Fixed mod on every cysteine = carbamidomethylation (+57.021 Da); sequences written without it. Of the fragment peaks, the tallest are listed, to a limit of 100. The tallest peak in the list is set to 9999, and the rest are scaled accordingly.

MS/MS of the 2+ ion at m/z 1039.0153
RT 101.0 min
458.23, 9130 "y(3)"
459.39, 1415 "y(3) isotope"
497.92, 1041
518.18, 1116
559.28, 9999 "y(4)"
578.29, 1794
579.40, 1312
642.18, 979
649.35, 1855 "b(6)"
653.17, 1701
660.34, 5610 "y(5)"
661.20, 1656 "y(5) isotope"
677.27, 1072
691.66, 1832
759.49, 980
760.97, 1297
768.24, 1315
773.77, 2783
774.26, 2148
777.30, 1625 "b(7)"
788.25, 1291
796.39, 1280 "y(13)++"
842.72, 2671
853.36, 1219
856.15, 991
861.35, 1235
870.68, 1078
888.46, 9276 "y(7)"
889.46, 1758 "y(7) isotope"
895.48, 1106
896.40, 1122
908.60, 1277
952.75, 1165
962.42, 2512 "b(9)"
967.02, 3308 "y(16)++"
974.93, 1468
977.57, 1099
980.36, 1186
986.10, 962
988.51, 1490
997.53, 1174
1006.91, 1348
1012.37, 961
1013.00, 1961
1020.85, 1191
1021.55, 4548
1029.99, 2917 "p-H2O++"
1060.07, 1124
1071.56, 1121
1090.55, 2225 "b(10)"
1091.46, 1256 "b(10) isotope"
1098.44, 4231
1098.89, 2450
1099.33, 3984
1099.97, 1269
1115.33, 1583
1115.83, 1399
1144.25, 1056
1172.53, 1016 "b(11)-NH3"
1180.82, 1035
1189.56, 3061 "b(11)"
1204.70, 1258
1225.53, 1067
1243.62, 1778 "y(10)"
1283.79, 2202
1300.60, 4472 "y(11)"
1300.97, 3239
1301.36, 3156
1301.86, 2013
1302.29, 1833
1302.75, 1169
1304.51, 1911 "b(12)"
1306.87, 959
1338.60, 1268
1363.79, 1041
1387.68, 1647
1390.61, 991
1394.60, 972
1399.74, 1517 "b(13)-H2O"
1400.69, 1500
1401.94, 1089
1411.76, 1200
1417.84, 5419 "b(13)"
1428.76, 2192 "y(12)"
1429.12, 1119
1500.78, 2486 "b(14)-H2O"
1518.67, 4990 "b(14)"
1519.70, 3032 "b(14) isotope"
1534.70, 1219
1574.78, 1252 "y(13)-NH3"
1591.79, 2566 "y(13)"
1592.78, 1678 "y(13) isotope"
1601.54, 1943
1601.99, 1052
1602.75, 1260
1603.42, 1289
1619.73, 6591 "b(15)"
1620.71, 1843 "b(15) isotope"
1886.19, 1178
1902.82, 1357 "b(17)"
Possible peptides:
- GSVLEYQGQQVDLTTPWR: 0.99
Mods: none | Monoisotopic mass: 2076.0276 Da | Precursor mass error: -5.6 ppm | Source protein: Lysine--tRNA ligase (AB1Y20_012359, A0AB34INA3) | Species: Prymnesium parvum

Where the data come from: Sample from Prymnesium parvum. The proteins were cleaved with trypsin. The measurements used Orbitrap Fusion as the mass spectrometer and CID for fragmentation. MS2 resolution: low (0.5 m/z tolerance).